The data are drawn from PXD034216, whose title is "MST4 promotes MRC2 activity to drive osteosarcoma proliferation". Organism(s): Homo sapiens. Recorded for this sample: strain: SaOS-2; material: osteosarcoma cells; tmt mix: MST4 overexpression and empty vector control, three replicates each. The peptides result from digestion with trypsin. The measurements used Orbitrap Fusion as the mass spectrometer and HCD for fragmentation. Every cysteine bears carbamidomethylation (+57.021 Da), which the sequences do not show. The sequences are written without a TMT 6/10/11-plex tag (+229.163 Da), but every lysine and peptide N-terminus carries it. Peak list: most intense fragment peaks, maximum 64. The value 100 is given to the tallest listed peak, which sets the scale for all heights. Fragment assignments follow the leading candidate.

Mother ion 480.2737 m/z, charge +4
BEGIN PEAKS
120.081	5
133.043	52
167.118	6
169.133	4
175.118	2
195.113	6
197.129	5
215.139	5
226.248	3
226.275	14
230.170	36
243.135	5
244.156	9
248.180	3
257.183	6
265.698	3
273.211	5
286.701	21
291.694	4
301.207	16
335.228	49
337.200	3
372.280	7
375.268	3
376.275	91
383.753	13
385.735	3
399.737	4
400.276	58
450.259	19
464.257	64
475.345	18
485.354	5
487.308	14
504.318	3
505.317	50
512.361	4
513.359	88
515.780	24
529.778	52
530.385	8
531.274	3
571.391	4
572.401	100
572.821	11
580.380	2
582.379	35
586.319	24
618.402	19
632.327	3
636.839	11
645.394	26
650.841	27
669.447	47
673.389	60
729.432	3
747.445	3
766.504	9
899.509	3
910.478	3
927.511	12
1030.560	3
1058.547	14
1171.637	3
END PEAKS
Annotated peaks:
ion	m/z
y1 +K	376.275
y2 +E	505.317
y3 +L	618.402
y4 +E	747.445
b5^2	399.737
b6 +E	927.511
b6^2	464.257
b7 +M	1058.547
b7^2	529.778
b8 +L	1171.637
b8^2	586.319
b9^2 +E	650.841
y2-18	487.308
y2-18^2	244.156
y4-18	729.432
b6-17	910.478
a6	899.509
a7	1030.560
whole tag	230.170
Hits:
- VRPSEEMLELEK (0.99)
Modified residues: only the fixed ones
Molecular formula: C78[13C]8H146N18[15N]2O26S
Calculated monoisotopic mass: 1917.0647 Da
Error: +0.5 ppm
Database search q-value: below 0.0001
Protein: PALM2-AKAP2 fusion protein (PALM2AKAP2, Q9Y2D5)
Protein positions: 440-451
Protein's organism: Homo sapiens
Observed mass: 1917.066 Da